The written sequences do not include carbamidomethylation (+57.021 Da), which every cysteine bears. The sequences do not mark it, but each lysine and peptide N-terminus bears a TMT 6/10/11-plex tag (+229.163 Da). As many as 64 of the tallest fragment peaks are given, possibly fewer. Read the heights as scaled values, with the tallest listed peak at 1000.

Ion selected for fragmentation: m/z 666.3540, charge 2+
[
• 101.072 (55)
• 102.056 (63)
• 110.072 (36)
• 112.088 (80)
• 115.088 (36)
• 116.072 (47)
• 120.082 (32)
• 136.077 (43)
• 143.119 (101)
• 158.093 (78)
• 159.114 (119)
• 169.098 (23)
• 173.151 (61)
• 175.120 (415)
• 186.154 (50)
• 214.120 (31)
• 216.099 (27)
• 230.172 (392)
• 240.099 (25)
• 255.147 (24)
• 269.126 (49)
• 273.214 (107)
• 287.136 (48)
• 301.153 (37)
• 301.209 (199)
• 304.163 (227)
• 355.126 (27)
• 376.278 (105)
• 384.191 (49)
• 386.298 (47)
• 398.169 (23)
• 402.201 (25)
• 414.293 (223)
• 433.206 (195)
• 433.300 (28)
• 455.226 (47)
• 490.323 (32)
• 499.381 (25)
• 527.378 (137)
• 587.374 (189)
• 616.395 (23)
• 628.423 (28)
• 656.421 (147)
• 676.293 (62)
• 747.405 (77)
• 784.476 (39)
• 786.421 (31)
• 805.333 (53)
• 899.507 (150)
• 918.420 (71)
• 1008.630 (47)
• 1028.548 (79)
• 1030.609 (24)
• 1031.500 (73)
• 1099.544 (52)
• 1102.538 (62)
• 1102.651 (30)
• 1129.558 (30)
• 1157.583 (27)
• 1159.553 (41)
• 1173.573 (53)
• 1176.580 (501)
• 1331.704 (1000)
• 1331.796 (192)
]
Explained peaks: y1 = 175.120, y2 = 304.163, y3 = 433.206, y5 = 676.293, y6 = 805.333, y7 = 918.420, y8 = 1031.500, b1 = 301.209, b2 = 414.293, b3 = 527.378, b4 = 656.421, b5 = 784.476, b6 = 899.507, b7 = 1028.548, b8 = 1157.583, y1-NH3 = 158.093, y2-NH3 = 287.136, a1 = 273.214, a2 = 386.298, a3 = 499.381, a4 = 628.423, precursor = 1331.704, imm(Q) = 101.072, imm(E) = 102.056, imm(R-NH3) = 112.088, tag ion = 230.172
Peptide: ALIEQDQ(+0.98)ER (high, 99%)
Modified residues: deamidation on Q7; Calculated monoisotopic mass: 1330.6931 Da; Precursor mass error: +0.2 ppm; Matched intensity: 62%; Bonds covered: 8 of 8; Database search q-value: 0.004; Protein's organism: Cupriavidus necator; Measured neutral mass: 1330.693 Da; Residues the ladder does not order: none

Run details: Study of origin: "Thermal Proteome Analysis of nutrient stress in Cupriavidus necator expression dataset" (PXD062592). Source organism: Cupriavidus necator H16. Conditions of this sample: strain: H16; material: cells. The peptides result from digestion with trypsin. Acquisition instrument: Q Exactive. Processing: isotope clusters collapsed and converted to charge 1; other peaks left as measured.